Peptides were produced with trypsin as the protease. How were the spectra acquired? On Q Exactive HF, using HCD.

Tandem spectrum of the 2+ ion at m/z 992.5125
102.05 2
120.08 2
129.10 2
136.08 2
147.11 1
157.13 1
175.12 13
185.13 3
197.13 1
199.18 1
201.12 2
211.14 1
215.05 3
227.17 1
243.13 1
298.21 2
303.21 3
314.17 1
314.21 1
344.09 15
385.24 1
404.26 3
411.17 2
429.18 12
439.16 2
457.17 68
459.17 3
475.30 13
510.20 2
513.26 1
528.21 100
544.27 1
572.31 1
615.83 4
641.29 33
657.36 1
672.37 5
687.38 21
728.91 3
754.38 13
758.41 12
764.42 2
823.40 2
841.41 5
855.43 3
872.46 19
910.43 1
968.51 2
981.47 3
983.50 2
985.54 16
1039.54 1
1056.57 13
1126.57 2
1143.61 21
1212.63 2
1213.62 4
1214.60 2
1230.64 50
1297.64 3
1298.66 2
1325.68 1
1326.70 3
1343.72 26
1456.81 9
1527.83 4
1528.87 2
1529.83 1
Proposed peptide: C[+39.9949]AELALLSSALNAPDATKR, likely
Peaks accounted for: 528.21 (b5), 457.17 (b4), 1230.64 (y12), 641.29 (b6), 1343.72 (y13), 687.38 (y6), 1143.61 (y11), 872.46 (y8), 985.54 (y9), 344.09 (b3), 1056.57 (y10), 754.38 (b7), 475.30 (y4), 175.12 (y1), 429.18 (a4), 758.41 (y7), 1456.81 (y14), 672.37 (y13 2+), 841.41 (b8), 1213.62 (y12-NH3), 1527.83 (y15), 615.83 (y12 2+), 728.91 (y14 2+), 185.13 (LA internal), 855.43 (y8-NH3), 981.47 (b10-H2O), 1297.64 (b13), 215.05 (b2), 404.26 (y3), 303.21 (y2), 1326.70 (y13-NH3), 439.16 (b4-H2O), 764.42 (y15 2+), 298.21 (LAL internal), 983.50 (precursor-H2O 2+), 102.05 (E immonium), 823.40 (b8-H2O), 1212.63 (y12-H2O), 510.20 (b5-H2O), 968.51 (y9-NH3), 201.12 (LS internal), 1126.57 (y11-NH3), 199.18 (LL-CO internal), 572.31 (y11 2+), 243.13 (EL internal), 314.21 (LLS internal), 314.17 (AEL internal), 227.17 (LL internal), 910.43 (b9-H2O), 385.24 (ALLS internal), 1039.54 (y10-NH3), 513.26 (PDATK internal), 157.13 (LA-CO internal)